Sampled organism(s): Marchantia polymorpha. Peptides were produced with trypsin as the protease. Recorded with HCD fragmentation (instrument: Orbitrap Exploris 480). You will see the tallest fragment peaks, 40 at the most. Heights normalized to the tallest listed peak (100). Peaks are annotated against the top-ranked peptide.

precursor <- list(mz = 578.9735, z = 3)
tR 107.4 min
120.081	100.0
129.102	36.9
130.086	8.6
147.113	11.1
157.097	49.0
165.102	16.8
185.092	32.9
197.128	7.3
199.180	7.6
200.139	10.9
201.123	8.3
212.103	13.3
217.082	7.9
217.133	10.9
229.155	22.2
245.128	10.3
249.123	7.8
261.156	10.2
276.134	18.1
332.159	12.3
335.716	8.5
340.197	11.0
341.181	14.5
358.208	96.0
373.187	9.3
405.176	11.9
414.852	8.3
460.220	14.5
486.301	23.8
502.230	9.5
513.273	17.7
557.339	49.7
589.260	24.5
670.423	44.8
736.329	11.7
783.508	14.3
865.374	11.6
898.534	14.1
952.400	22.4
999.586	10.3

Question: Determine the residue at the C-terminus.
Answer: Lysine, i.e. K.

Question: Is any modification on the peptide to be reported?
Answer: No reportable modification.

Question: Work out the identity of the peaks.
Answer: 147.113 y1+ +K, 261.156 y2+ +N, 358.208 y3+ +P, 486.301 y4+ +K, 557.339 y5+ +A, 670.423 y6+ +L, 335.716 y6++, 783.508 y7+ +L, 898.534 y8+ +D, 999.586 y9+ +T, 185.092 b2+ +SP, 332.159 b3+ +F, 460.220 b4+ +Q, 589.260 b5+ +E, 736.329 b6+ +F, 952.400 b8+ +TD, 129.102 y1-H2O+, 130.086 y1-NH3+, 340.197 y3-H2O+, 341.181 y3-NH3+, 157.097 a2+, 200.139 internal AK, 212.103 internal PN, 217.082 internal TD, 217.133 internal PF-CO, 245.128 internal PF, 249.123 internal FT, 276.134 internal FQ, 373.187 internal PFQ, 405.176 internal FQE, 502.230 internal PFQE, 120.081 imm. F

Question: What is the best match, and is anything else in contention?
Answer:
  SPFQEFTDLLAKPNK | very strong

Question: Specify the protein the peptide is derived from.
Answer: Small ribosomal subunit protein uS5 (AXG93_1390s1030, A0A176W7S6), residues 534 to 548; it is shared, with other genes numbering 1.